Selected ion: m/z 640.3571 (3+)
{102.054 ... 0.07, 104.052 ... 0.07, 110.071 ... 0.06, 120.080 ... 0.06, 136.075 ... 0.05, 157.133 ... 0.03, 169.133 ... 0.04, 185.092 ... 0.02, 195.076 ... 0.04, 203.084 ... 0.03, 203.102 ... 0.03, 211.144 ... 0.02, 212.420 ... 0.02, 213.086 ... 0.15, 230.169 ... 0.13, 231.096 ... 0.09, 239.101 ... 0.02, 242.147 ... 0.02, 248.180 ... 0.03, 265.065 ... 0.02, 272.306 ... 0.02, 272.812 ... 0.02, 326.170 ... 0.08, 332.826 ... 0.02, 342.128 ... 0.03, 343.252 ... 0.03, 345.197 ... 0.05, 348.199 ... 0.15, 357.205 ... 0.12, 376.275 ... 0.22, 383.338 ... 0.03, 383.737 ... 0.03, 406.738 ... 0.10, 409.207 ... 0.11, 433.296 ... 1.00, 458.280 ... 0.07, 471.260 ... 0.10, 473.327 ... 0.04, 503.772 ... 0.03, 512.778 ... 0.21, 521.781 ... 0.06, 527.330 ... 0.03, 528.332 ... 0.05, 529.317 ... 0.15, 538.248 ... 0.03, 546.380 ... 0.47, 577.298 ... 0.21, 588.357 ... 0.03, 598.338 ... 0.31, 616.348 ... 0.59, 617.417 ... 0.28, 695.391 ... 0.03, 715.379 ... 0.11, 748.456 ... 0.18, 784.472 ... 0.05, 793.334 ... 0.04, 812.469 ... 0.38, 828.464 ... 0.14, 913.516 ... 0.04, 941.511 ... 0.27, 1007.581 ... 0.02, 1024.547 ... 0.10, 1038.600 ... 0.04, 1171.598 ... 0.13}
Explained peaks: 102.054 E immonium, 104.052 M immonium, 185.092 int. SP, 203.084 int. MA, 203.102 int. ET-CO, 213.086 int. ET-H2O, 230.169 cleaved tag, 231.096 int. ET, 242.147 int. ALG, 326.170 int. PVE, 345.197 b1, 376.275 y1, 433.296 y2, 458.280 b2, 529.317 b3, 546.380 y3, 588.357 a4, 598.338 b4-H2O, 616.348 b4, 617.417 y4, 695.391 b5-H2O, 748.456 y5, 784.472 a6, 812.469 b6, 913.516 a7, 941.511 b7, 1024.547 b8-H2O, 1171.598 b9
Shortlist: {"[TMT6plex]-DLASPVETEMALGK[TMT6plex]": 0.99}
Mods: a TMT 6/10/11-plex tag on the N-terminus and a TMT 6/10/11-plex tag on K14; Formula: C78[13C]8H145N17[15N]2O27S; Calculated mass: 1918.0487 Da; Precursor error: +0.4 ppm; Share of listed intensity explained: 70%; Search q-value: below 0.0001; Source protein: Microtubule-associated protein (MAP4, A0ABI8AQJ9); Organism: Felis catus; Precursor neutral mass: 1918.049 Da; Stretches of unproven order: P5-V6, T8-E9

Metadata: Species: Felis catus. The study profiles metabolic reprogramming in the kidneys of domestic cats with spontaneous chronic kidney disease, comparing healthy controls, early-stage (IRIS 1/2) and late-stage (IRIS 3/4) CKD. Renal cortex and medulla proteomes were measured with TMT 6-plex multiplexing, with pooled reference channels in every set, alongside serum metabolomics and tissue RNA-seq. Recorded for this sample: material: kidney cortex. Proteolysis was carried out with trypsin. Analysis was carried out on Orbitrap Fusion Lumos.